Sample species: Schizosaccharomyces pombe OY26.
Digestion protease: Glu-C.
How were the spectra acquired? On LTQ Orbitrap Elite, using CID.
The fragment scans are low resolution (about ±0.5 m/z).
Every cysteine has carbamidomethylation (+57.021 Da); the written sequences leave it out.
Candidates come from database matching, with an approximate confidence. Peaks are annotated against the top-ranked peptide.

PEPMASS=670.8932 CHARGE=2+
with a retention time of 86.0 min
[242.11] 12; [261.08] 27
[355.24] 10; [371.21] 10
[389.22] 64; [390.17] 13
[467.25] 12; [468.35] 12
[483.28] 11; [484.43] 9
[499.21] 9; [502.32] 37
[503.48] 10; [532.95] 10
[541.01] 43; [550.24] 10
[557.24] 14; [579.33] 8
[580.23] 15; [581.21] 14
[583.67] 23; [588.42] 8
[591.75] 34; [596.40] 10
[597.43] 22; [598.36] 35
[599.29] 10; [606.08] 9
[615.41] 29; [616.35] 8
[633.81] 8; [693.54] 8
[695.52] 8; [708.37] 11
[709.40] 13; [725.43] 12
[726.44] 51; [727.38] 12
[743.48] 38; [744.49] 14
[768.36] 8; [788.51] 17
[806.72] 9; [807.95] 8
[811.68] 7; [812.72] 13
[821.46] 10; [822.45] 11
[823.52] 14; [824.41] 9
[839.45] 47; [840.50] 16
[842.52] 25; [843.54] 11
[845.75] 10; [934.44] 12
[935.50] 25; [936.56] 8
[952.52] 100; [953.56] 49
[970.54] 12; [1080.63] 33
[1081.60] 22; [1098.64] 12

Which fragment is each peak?
| m/z | ion |
|---|---|
| 261.08 | y2 +LE |
| 389.22 | y3 +K |
| 502.32 | y4 +L |
| 615.41 | y5 +I |
| 743.48 | y6 +Q |
| 842.52 | y7 +V |
| 970.54 | y8 +Q |
| 1098.64 | y9 +Q |
| 371.21 | b3 +IEQ |
| 499.21 | b4 +Q |
| 598.36 | b5 +V |
| 726.44 | b6 +Q |
| 839.45 | b7 +I |
| 952.52 | b8 +L |
| 1080.63 | b9 +K |
| 725.43 | y6-H2O |
| 580.23 | b5-H2O |
| 708.37 | b6-H2O |
| 709.40 | b6-NH3 |
| 821.46 | b7-H2O |
| 822.45 | b7-NH3 |
| 934.44 | b8-H2O |
| 935.50 | b8-NH3 |
| 588.42 | b10-H2O²⁺ |
| 541.01 | b9²⁺ or y9-H2O²⁺ |
| 597.43 | y5-H2O or b10²⁺ |
| 390.17 | y3+i |
| 503.48 | y4+i |
| 599.29 | b5+i |
| 616.35 | y5+i |
| 727.38 | b6+i |
| 744.49 | y6+i |
| 840.50 | b7+i |
| 843.54 | y7+i |
| 936.56 | b8-NH3+i |
| 953.56 | b8+i |

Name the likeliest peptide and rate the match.
IEQQVQILKLE
Posterior probability: 99%

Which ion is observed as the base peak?
The ion b8 gives the peak at m/z 952.52; it corresponds to the first 8 residues (IEQQVQIL), charge 1+.

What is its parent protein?
Endocytosis protein end4 (end4, Q9P6L5), residues 1069 to 1079.

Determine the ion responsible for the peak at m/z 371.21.
m/z 371.21 corresponds to b3, i.e. the first 3 residues (IEQ), charge 1+.